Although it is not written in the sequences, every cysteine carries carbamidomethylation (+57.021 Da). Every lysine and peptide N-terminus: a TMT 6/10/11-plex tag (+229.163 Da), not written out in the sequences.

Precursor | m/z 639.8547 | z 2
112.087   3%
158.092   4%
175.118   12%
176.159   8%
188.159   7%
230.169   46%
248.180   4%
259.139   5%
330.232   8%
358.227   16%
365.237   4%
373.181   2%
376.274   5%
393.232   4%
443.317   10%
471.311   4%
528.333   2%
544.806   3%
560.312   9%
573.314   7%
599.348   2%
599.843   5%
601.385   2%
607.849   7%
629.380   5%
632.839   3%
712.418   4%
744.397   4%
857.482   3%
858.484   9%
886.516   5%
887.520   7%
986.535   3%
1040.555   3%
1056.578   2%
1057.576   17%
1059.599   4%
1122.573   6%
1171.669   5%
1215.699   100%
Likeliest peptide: QIGTM[Oxidation]LNTR
Confidence: firm
Modified residues: oxidation on M5
Molecular formula: C50[13C]4H96N15[15N]O17S
Protein: Vesicle-fusing ATPase (NEMVEDRAFT_v1g171134, A7SJ74)
Organism: Nematostella vectensis
Measured neutral mass: 1277.695 Da
Assigned peaks: 112.087: Imm-R-NH3, 158.092: y1-NH3, 175.118: y1, 230.169: tag ion, 259.139: y2-NH3, 330.232: a1, 358.227: b1, 373.181: y3-NH3, 443.317: a2, 471.311: b2, 528.333: b3, 601.385: a4, 629.380: b4, 712.418: b5-CH4SO, 744.397: y7-CH4SO, 857.482: y8-CH4SO

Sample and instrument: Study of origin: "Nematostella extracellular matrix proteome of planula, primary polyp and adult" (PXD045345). The specimen is from Nematostella vectensis. Recorded for this sample: material: decellularized mesoglea (extracellular matrix). Cleavage enzyme: trypsin. What were the spectra measured on? Q Exactive.